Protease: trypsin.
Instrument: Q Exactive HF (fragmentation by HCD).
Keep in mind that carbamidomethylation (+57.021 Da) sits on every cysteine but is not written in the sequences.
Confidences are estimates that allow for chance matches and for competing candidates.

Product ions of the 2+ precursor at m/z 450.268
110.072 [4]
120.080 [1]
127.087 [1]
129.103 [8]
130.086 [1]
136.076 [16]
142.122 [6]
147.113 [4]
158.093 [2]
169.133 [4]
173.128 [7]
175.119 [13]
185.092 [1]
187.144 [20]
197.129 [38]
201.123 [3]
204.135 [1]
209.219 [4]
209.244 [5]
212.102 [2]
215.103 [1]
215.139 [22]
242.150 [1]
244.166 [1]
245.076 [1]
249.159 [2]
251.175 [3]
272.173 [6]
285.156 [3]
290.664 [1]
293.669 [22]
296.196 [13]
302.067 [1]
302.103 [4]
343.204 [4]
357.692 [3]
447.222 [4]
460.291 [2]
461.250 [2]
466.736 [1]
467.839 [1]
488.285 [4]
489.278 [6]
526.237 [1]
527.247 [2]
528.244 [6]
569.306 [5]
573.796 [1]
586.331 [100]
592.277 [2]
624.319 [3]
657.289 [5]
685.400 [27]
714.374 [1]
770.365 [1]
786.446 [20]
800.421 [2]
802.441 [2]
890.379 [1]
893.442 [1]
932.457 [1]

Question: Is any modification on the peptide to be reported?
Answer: Negative.

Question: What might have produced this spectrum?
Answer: ITVPNTVR
Posterior probability: 99%

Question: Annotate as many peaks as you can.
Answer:
586.33,y5
197.13,b2-H2O
685.40,y6
293.67,y5++
215.14,b2
187.14,a2
786.45,y7
296.20,b3-H2O
175.12,y1
173.13,int(TV-CO)
489.28,y4
569.31,y5-NH3
343.20,y6++
201.12,int(TV)
285.16,y5-NH3++
212.10,int(PN)
158.09,y1-NH3

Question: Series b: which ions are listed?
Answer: b2.

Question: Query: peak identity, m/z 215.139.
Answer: The peak at m/z 215.139 comes from b2, that is, the first 2 residues (IT), charge 1+.

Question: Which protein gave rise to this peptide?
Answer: Redox-sensing transcriptional repressor Rex (rex, A0A3S6QMQ9, Liquorilactobacillus hordei), residues 181 to 188.

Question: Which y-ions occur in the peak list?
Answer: y1, y4, y5, y6 and y7.